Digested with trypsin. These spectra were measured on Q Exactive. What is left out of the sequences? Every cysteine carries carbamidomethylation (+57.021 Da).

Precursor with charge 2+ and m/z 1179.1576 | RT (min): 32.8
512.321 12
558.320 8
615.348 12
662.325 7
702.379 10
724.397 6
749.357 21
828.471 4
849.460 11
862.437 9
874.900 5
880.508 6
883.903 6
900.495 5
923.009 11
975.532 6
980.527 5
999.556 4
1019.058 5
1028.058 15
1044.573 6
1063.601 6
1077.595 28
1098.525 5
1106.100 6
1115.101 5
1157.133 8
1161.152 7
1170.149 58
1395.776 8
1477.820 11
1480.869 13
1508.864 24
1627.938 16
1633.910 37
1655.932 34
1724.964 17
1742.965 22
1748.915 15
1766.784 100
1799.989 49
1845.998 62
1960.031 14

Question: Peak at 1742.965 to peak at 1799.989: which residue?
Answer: The gap is 57.024, which matches glycine (G), residue mass 57.021.

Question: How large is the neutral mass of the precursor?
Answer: Computed: 2356.301 Da. Method: (m/z − 1.00728) × 2.

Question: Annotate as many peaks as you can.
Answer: 558.320 y6 | 615.348 y7 | 702.379 y8 | 849.460 y9 | 1477.820 y15 | 1633.910 y16 | 1748.915 y17 | 1845.998 y18 | 1960.031 y19 | 980.527 y19^2 | 1044.573 y20^2 | 512.321 b5 | 724.397 b7 | 880.508 b8 | 1395.776 b13 | 1508.864 b14 | 1655.932 b15 | 828.471 b15^2 | 1742.965 b16 | 1799.989 b17 | 900.495 b17^2 | 999.556 b19^2 | 1028.058 b20^2 | 1077.595 b21^2 | 1106.100 b22^2 | 1724.964 b16-H2O | 1019.058 b20-H2O^2 | 1480.869 a14 | 1627.938 a15 | 1170.149 parent-H2O^2

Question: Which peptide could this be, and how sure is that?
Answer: VGLKNPN(deam)RPIASFIFSGPTGVGK
Estimated confidence: 0.99

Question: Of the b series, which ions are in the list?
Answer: b5, b7, b8, b13, b14, b15, b16, b17, b19, b20, b21 and b22.

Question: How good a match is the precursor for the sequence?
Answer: Compared with the calculated m/z (1179.1524), the error amounts to +4.4 ppm.